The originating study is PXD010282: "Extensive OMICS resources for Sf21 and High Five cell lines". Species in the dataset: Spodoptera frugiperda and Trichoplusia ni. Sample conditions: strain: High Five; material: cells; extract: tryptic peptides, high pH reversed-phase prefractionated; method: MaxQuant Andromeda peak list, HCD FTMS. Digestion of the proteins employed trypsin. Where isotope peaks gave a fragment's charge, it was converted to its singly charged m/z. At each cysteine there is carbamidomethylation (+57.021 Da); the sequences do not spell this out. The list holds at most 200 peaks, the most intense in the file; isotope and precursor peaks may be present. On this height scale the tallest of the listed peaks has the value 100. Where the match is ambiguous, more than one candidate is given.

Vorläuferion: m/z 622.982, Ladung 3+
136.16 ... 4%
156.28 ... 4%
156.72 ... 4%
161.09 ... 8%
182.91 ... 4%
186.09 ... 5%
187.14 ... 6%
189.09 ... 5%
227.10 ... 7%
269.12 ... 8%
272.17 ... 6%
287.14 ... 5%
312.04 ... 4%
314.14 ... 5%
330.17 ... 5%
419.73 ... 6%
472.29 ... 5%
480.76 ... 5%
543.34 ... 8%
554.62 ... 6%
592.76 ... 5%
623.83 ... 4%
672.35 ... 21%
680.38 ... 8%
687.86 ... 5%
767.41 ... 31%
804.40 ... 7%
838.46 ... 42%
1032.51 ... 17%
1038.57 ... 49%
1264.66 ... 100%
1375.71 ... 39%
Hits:
1. TSQGTQPESLASHASLPR: probable
Calculated monoisotopic mass: 1865.9232 Da | Bond coverage: 8 of 17 | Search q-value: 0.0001 | Source protein: Transformer-2 protein homolog beta isoform X1 (LOC113491942, A0A7E5V9M5) | Order taken from the database: T1-S2, Q3-Q6, P7-E8, S9-L10, H13-A14, S15-L16, P17-R18
What each peak is:
161.09 → a2+
186.09 → internal QG
189.09 → b2+
227.10 → internal PE
269.12 → internal QGT-H2O
272.17 → y2+
287.14 → internal QGT
330.17 → internal ESL
419.73 → y8++
472.29 → y4+
680.38 → y6+
687.86 → y13-H2O++
767.41 → y7+
838.46 → y8+
1038.57 → y10+
1264.66 → y12+
1375.71 → y13-NH3+